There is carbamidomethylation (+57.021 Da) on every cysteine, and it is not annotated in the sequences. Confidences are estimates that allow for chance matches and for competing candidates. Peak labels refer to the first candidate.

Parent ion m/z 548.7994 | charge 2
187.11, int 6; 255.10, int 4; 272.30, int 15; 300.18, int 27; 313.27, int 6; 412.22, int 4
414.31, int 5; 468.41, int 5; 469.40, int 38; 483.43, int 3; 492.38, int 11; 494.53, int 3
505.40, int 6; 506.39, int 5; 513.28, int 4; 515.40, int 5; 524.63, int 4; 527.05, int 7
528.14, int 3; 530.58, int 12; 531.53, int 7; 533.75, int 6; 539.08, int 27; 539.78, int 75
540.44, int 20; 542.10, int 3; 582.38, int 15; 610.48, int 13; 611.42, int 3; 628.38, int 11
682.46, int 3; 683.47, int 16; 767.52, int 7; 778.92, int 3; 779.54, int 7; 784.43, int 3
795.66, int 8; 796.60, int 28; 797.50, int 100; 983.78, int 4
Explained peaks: {"y7": 797.50, "p-H2O 2+": 539.78, "y4": 469.40, "b2": 300.18, "y6": 683.47, "y5": 582.38, "a2": 272.30, "b5-H2O": 610.48, "y8 2+": 492.38, "b5": 628.38, "b7-NH3": 767.52, "y7-H2O": 779.54, "y2": 313.27, "b3": 414.31, "b4": 515.40, "y3": 412.22, "b7": 784.43}
Putative peptide: LWNTLGVCK(+6.02) (prob. 0.99)
Modifications: a heavy SILAC label on K9; Elemental formula: C43[13C]6H79N13O13S; Theoretical neutral mass: 1095.5842 Da; Mass error: +0.0 ppm; Cleavages seen: 7 of 8; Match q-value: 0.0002; Source protein: Small ribosomal subunit protein RACK1 (Rack1, P68040); Position in protein: 131-139; Organism: Mus musculus; Order taken from the database: C8-K9

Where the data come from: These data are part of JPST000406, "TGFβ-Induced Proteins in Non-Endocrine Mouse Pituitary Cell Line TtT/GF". Organism: Mus musculus. Experimental condition: strain: TtT/GF; material: cultured cells; silac mix: vehicle (light) and SB431542 TGFβ receptor I inhibitor (heavy); fraction: fraction 19. Digested with trypsin. MS used: LTQ Orbitrap. Expect fragment mass errors of up to 0.5 m/z.